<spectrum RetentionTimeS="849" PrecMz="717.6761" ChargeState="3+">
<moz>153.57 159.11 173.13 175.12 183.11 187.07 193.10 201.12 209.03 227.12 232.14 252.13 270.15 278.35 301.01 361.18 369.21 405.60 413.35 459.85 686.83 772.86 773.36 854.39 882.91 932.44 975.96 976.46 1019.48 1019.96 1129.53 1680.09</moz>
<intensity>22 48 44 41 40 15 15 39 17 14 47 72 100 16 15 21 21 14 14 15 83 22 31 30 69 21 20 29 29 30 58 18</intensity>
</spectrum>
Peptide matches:
* LSSVGYGDSRPAAANTNEEGR 0.99
PTMs: none | Molecular formula: C87H139N29O35 | Calculated mass: 2149.9988 Da | Precursor mass error: +3.5 ppm | Share of listed intensity explained: 70% | From protein: OmpA-like domain-containing protein (NITMOv2_0169, A0A0K2G6X2) | Residues: 394-414 | Taxon: Nitrospira moscoviensis | Precursor neutral mass: 2150.006 Da | Residues whose order the peaks leave open: G7-D8, S9-R10, P11-E18
Annotation:
175.12,y_1+
232.14,y_2+
361.18,y_3+
1129.53,y_11+
686.83,y_13++
772.86,y_15++
854.39,y_16++
882.91,y_17++
932.44,y_18++
975.96,y_19++
1019.48,y_20++
201.12,b_2+
183.11,b_2-H2O+
270.15,b_3-H2O+
369.21,b_4-H2O+
173.13,a_2+
773.36,y_15++ 13C
976.46,y_19++ 13C

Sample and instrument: Sampled organism(s): Nitrospira moscoviensis. Experimental condition: strain: M-1; genome: NZ_CP011801.1; material: cells; medium: NOB mineral salts medium with nitrite; setting: membrane bioreactor, steady state; extract: membrane protein fraction (DDM solubilised). Protease used: trypsin. Measured on Q Exactive.